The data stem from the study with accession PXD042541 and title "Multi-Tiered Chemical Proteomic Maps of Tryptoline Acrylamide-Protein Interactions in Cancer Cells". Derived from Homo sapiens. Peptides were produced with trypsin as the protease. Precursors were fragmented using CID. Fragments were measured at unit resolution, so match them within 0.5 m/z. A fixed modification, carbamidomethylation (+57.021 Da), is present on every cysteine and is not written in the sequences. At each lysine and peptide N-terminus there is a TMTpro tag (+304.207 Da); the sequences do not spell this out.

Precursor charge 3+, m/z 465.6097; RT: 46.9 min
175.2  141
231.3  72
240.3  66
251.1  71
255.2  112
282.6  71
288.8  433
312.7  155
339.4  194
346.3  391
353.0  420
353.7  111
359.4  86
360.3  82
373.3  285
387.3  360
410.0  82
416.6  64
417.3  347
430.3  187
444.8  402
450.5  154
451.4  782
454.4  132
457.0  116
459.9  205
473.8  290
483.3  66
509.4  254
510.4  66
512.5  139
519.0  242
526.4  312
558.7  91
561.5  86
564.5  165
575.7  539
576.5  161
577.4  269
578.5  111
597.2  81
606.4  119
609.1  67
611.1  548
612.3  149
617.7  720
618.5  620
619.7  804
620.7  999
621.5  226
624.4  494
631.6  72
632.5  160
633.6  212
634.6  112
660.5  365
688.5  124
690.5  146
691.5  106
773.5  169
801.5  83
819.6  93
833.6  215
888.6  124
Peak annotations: y1 (175.2), b1 2+ (231.3), b2 2+ (288.8), y3 (359.4), y4 (430.3), prec-H2O 3+ (459.9), b5 2+ (483.3), b6 2+ (519.0), b7 2+ (575.7), y5 (577.4), y5 isotope (578.5), b8 2+ (611.1), y6 (690.5), y7 (819.6)
Suggested sequence: RDELFALAR, probability 0.99
Modifications: only the fixed ones; Elemental formula: C56[13C]7H104N16[15N]2O17; Calculated monoisotopic mass: 1393.8002 Da; Precursor error: +5.0 ppm; Matched intensity: 21%; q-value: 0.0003; Organism: Homo sapiens; Precursor neutral mass: 1393.807 Da; Order not fixed by the main ion series: none